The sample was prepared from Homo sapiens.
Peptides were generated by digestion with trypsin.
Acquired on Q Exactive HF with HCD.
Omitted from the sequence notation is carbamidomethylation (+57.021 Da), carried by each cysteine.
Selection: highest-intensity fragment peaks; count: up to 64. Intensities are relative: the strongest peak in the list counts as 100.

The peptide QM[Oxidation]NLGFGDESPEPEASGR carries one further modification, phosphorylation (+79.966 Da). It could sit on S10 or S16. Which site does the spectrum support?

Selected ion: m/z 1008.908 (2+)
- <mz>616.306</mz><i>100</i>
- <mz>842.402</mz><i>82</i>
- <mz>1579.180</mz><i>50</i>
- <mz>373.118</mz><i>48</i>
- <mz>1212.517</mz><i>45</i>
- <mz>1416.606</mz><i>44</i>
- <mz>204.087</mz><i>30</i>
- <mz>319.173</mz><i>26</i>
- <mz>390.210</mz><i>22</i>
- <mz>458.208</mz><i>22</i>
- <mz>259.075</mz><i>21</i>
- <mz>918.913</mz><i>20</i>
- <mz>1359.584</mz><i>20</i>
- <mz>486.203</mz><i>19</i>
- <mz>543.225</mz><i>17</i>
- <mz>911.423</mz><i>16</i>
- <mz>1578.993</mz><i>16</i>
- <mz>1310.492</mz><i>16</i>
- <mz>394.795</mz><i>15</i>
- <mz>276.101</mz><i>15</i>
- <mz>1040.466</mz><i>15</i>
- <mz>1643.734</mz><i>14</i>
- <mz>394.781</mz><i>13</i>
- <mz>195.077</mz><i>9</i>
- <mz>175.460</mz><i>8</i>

y3 at 319.173, y6 at 616.306 and y8 at 842.402 can be explained by S10 but not by S16. Answer: S10 (QM[Oxidation]NLGFGDES[Phospho]PEPEASGR).

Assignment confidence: 0.99
What each peak is: 259.08 -> b2-NH3 | 276.10 -> b2 | 319.17 -> y3 | 373.12 -> b3-NH3 | 390.21 -> y4 | 486.20 -> b4-NH3 | 543.23 -> b5-NH3 | 616.31 -> y6 | 842.40 -> y8 | 911.42 -> y9-H3PO4 | 1040.47 -> y10-H3PO4 | 1212.52 -> y12-H3PO4 | 1310.49 -> y12 | 1359.58 -> y13-H3PO4 | 1416.61 -> y14-H3PO4 | 1643.73 -> y16-H3PO4